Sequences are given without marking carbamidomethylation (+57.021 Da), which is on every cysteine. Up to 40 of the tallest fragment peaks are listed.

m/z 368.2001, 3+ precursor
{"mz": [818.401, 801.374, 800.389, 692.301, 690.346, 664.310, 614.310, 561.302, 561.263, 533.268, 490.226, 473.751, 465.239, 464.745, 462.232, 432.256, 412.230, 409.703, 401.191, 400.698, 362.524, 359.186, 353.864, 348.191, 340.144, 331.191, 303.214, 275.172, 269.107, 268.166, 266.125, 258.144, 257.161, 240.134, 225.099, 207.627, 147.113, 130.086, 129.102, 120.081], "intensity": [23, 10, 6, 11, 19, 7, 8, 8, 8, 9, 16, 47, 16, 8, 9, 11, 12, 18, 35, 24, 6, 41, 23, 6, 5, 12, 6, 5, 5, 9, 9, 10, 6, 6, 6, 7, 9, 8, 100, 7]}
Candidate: (+43.01)-LKQEEERK, 85%; alternatively something unlisted, 15%
Modifications: carbamylation on the N-terminus
Elemental formula: C45H79N15O17
Bonds covered: 7 of 7
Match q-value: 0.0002
Species: Trichoplusia ni
Precursor neutral mass: 1101.578 Da
Assigned peaks: 147.113 y_1 | 303.214 y_2 | 432.256 y_3 | 561.302 y_4 | 690.346 y_5 | 818.401 y_6 | 409.703 y_6^2 | 473.751 y_7^2 | 800.389 b_6 | 400.698 b_6^2 | 130.086 y_1-NH3 | 207.627 y_3-H2O^2 | 801.374 y_6-NH3 | 401.191 y_6-NH3^2 | 464.745 y_7-H2O^2 | 465.239 y_7-NH3^2 | 268.166 b_2-NH3 | 129.102 a_1 | 362.524 p-NH3^3 | 257.161 int KQ

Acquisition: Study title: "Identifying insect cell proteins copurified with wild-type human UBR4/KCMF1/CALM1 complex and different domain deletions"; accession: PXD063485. Species: Trichoplusia ni. Conditions of this sample: strain: High Five cells; material: purified recombinant human UBR4/KCMF1/CALM1 complex with copurified insect proteins; extract: HisTrap affinity and size-exclusion purification. Digestion enzyme: trypsin. These are HCD spectra acquired on Orbitrap Exploris 480.